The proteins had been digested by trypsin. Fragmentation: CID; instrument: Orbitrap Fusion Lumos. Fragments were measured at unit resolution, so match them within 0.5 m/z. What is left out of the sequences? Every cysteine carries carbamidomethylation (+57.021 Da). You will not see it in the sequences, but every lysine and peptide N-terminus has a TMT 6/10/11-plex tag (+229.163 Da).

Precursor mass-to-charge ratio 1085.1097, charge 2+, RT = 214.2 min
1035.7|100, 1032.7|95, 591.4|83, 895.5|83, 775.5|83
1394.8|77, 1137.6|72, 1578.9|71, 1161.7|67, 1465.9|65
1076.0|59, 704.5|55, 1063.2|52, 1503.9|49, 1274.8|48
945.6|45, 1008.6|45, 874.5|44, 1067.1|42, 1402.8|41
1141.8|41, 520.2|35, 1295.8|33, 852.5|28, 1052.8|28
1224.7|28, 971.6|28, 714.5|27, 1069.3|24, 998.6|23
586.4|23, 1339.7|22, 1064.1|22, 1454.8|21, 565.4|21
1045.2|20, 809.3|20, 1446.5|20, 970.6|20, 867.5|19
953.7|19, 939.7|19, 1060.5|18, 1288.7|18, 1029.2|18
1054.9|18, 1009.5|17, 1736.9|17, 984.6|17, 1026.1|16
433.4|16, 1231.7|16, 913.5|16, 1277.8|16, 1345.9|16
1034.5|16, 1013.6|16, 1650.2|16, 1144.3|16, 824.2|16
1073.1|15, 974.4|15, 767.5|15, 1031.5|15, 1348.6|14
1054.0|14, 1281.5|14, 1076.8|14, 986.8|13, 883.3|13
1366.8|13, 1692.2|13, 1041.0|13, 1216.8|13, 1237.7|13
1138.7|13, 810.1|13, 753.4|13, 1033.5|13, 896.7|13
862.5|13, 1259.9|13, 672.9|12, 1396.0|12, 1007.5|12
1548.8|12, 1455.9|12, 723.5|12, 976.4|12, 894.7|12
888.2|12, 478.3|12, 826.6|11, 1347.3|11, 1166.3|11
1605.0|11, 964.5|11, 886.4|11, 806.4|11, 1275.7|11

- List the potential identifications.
  TFSTTGALESAVAIASGK [99%]

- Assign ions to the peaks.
  433.4 = y2 | 520.2 = y3 | 591.4 = y4 | 704.5 = y5 | 775.5 = y6 | 874.5 = y7 | 945.6 = y8 | 1032.7 = y9 | 1161.7 = y10 | 1274.8 = y11 | 1345.9 = y12 | 1402.8 = y13 | 1503.9 = y14 | 1605.0 = y15 | 478.3 = b2 | 565.4 = b3 | 767.5 = b5 | 895.5 = b7 | 1008.6 = b8 | 1137.6 = b9 | 1224.7 = b10 | 1295.8 = b11 | 1394.8 = b12 | 1465.9 = b13 | 1578.9 = b14 | 1736.9 = b16 | 806.4 = b6-H2O | 867.5 = a7 | 1366.8 = a12 | 1076.0 = prec-H2O 2+ | 1009.5 = b8 13C | 1033.5 = y9 13C | 1138.7 = b9 13C | 1275.7 = y11 13C

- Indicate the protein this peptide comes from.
  Pro-cathepsin H (Ctsh, P00786), residues 141 to 158.

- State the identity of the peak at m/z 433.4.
  For m/z 433.4, the assignment is y2: the last 2 residues (GK), charge 1+.

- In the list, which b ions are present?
  b2, b3, b5, b7, b8, b9, b10, b11, b12, b13, b14 and b16.

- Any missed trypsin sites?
  It has none.